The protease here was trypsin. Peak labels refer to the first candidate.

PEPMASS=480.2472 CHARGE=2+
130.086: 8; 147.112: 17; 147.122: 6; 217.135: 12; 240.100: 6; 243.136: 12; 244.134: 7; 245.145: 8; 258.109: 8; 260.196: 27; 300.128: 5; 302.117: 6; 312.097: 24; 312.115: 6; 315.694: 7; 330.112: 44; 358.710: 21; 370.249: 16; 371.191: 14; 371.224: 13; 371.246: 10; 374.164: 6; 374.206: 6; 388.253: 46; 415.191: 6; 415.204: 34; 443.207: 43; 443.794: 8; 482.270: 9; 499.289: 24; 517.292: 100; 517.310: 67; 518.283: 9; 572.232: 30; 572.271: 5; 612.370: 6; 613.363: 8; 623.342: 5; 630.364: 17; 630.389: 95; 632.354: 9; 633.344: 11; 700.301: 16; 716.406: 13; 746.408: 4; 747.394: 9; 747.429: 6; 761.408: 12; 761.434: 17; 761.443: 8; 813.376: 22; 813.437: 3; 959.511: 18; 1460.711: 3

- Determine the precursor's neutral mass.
  Result 958.480 Da; calc: (m/z − 1.00728) × 2.

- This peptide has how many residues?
  The peptide is 8 residues long.

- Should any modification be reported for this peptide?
  Yes, it bears cyclisation to pyroglutamate on the N-terminus.

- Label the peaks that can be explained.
  y4 (517.292); y5 (630.389); y3 (388.253); b3 (330.112); b5 (572.232); y2 (260.196); b3-H2O (312.097); y4-H2O (499.289); b7 (813.376); y1 (147.112); y6 (761.434); b6 (700.301); internal LEQ (371.191); y3-NH3 (371.224); y5-NH3 (613.363); y1-NH3 (130.086); internal EQ (258.109); y5 2+ (315.694); a3 (302.117); internal EQ-H2O (240.100); y5-H2O (612.370)

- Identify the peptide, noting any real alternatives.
  * (-17.03)-QSMLEQIK: 99%

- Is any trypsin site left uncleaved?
  No site was missed.

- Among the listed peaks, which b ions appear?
  b3, b5, b6 and b7.

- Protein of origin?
  Programmed cell death 6-interacting protein (D915_006038, A0A4E0RX62), residues 230 to 237.